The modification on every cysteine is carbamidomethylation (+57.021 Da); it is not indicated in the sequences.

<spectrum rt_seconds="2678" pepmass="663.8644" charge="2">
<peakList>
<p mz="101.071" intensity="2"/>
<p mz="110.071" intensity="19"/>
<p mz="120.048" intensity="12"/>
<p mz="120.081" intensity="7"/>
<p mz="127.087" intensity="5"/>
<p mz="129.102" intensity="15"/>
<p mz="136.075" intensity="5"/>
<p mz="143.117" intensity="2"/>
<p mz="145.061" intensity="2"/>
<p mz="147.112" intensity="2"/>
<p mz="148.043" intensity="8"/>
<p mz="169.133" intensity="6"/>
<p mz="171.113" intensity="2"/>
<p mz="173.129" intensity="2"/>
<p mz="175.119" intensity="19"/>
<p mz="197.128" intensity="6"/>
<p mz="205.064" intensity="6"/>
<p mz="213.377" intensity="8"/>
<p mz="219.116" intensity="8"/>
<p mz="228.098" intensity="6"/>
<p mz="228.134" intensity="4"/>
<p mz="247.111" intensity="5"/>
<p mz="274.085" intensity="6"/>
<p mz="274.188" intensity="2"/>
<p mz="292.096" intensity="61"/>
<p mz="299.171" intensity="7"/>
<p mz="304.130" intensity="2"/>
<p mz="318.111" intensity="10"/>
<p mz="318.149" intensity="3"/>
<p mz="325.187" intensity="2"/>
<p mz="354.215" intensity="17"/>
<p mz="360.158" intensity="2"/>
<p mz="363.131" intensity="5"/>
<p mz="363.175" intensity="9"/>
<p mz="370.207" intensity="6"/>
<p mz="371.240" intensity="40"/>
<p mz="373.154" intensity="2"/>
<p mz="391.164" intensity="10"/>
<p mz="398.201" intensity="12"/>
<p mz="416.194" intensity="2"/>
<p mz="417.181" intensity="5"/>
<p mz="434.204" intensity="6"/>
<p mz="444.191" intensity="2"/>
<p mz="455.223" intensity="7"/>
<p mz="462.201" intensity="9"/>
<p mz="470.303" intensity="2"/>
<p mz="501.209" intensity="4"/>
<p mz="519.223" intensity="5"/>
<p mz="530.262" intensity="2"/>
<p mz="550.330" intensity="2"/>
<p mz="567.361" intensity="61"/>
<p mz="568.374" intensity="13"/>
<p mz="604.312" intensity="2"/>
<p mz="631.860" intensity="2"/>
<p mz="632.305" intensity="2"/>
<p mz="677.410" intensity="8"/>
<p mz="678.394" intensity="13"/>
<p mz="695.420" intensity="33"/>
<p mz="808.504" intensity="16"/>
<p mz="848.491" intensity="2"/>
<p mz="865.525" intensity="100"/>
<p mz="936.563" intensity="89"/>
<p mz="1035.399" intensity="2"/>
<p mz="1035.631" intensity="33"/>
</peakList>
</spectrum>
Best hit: SGM(+15.99)VAGIQPVPVR
Confidence: 0.99
Modifications: oxidation on M3
Molecular formula: C57H99N17O17S
Mass error: +1.3 ppm
Share of listed intensity explained: 82%
Taxon: Dreissena polymorpha
Precursor neutral mass: 1325.714 Da
Stretches of unproven order: S1-G2
Annotation: Imm-Q 101.07; int(VA-CO) 143.12; b2 145.06; int(PV-CO) 169.13; int(VA) 171.11; y1 175.12; int(PV) 197.13; int(GM(+15.99)) 205.06; int(M(+15.99)V-CO) 219.12; b3-CH4SO 228.10; int(VAG) 228.13; int(M(+15.99)V) 247.11; b3-H2O 274.09; y2 274.19; b3 292.10; int(GIQ) 299.17; int(GM(+15.99)V) 304.13; int(M(+15.99)VA) 318.15; int(QPV) 325.19; y3-NH3 354.22; int(AGIQ) 370.21; y3 371.24; b4-H2O 373.15; b4 391.16; b5-CH4SO 398.20; a5 434.20; b5-H2O 444.19; b6-CH4SO 455.22; b5 462.20; y4 470.30; b6-H2O 501.21; b6 519.22; y5-NH3 550.33; y5 567.36; a7 604.31; precursor-CH4SO^2 631.86; b7 632.31; y6-NH3 678.39; y6 695.42; y7 808.50; y8-NH3 848.49; y8 865.53; y9 936.56; y10 1035.63

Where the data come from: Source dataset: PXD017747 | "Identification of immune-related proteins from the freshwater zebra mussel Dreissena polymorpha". Taxon: Dreissena polymorpha. enzyme=trypsin. What were the spectra measured on? Q Exactive HF.